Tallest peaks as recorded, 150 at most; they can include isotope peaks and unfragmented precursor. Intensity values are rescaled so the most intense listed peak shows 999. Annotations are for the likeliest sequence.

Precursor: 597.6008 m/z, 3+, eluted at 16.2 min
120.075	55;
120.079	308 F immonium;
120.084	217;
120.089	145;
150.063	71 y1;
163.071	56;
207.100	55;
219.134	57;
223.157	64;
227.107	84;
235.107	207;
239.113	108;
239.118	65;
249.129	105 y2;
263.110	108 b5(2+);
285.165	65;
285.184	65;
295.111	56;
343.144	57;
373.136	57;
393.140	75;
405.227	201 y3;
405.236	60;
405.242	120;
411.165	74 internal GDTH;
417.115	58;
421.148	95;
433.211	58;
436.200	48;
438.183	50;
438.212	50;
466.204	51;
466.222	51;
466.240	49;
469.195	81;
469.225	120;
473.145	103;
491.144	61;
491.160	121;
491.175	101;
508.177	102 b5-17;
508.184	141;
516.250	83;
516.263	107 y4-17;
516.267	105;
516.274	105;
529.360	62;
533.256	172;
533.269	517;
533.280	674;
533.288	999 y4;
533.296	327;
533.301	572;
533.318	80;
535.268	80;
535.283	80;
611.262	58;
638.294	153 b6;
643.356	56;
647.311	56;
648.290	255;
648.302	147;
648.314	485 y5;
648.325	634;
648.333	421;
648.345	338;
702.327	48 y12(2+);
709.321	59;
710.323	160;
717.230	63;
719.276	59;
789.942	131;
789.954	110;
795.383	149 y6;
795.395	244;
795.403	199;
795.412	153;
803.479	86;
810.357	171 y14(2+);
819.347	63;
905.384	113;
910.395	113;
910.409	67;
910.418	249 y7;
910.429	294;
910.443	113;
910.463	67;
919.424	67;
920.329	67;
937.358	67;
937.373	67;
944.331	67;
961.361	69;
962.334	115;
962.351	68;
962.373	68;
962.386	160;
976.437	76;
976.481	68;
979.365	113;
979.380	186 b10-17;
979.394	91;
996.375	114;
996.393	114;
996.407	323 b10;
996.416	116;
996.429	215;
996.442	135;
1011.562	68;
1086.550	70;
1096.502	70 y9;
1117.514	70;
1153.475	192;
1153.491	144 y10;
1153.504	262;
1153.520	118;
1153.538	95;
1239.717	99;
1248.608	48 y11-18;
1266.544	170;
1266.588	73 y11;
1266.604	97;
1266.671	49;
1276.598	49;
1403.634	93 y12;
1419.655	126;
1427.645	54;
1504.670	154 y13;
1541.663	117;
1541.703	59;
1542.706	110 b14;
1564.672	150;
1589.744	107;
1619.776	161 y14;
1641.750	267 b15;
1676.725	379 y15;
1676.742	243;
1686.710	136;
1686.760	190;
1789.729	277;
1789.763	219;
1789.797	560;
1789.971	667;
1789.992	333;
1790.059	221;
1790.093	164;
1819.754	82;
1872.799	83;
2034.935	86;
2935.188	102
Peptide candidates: {"NGDTHLGGEDFDQRVM": 0.99}
PTMs: none | Calculated monoisotopic mass: 1789.7690 Da | Mass error: +6.5 ppm | Share of listed intensity explained: 24% | Cleavages seen: 14 of 15 | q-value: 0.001 | Protein: Endoplasmic reticulum chaperone BiP (HSPA5, P11021) | Position in protein: 248-263 | Species: Homo sapiens | Measured neutral mass: 1789.781 Da | Order not shown by the fragments: G8-E9

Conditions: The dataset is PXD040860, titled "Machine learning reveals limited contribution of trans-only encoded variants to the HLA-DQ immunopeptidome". The sample was prepared from Homo sapiens. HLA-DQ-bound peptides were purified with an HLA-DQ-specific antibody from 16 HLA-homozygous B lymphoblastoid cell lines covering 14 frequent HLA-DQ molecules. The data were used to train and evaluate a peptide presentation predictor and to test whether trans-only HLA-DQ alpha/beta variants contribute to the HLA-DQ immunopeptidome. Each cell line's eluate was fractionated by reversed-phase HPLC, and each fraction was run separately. Sample conditions: run type: fraction series; strain: IHW09063; material: HLA-homozygous B lymphoblastoid cells; medium: RPMI with 15% fetal bovine serum and sodium pyruvate; extract: HLA-DQ-bound peptides (SPVL3 antibody affinity eluate); fraction: RP-HPLC fraction 19. Data were acquired on peptides that had not been treated with a protease. These spectra were measured on TripleTOF 5600.